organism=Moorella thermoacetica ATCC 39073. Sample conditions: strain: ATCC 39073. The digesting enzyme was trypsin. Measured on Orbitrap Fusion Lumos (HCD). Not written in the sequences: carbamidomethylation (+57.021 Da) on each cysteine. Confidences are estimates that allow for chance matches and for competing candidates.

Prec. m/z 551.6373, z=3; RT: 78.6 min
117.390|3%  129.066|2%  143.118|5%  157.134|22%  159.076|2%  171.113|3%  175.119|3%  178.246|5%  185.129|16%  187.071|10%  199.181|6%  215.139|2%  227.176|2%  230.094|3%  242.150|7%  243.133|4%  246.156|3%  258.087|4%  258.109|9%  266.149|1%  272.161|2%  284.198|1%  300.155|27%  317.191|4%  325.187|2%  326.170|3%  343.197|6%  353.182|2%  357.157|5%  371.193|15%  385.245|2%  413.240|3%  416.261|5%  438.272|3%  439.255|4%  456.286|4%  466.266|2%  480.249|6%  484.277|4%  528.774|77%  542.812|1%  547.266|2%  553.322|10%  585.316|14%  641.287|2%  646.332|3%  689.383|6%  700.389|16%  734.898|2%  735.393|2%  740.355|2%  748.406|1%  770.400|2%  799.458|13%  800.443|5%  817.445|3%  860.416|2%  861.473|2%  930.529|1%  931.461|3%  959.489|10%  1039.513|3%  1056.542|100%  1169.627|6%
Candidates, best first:
#1 IAGELLPCVFHVAAR (confident)
Mods: only the fixed ones
Chemical formula: C75H121N21O19S
Calculated monoisotopic mass: 1651.8868 Da
Precursor error: +2.0 ppm
Share of listed intensity explained: 87%
Bond coverage: 13 of 14
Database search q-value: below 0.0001
Measured neutral mass: 1651.890 Da
Peak labels: 129.066 = internal AG | 143.118 = internal VA-28 | 157.134 = a2 | 159.076 = internal GE-28 | 171.113 = internal VA | 175.119 = y1 | 185.129 = b2 | 187.071 = internal GE | 199.181 = internal LL-28 | 215.139 = internal EL-28 | 227.176 = internal LL | 242.150 = b3 | 243.133 = internal EL | 246.156 = y2 | 258.109 = internal AGE | 300.155 = internal GEL | 317.191 = y3 | 343.197 = a4 | 353.182 = b4-18 | 357.157 = internal PCV | 371.193 = b4 | 413.240 = internal GELL | 416.261 = y4 | 456.286 = a5 | 466.266 = b5-18 | 480.249 = y8^2+ | 484.277 = b5 | 528.774 = y9^2+ | 553.322 = y5 | 585.316 = y10^2+ | 641.287 = internal PCVFH | 700.389 = y6 | 734.898 = y13^2+ | 735.393 = y13^2+ iso1 | 740.355 = internal PCVFHV | 799.458 = y7 | 959.489 = y8 | 1039.513 = y9-17 | 1056.542 = y9 | 1169.627 = y10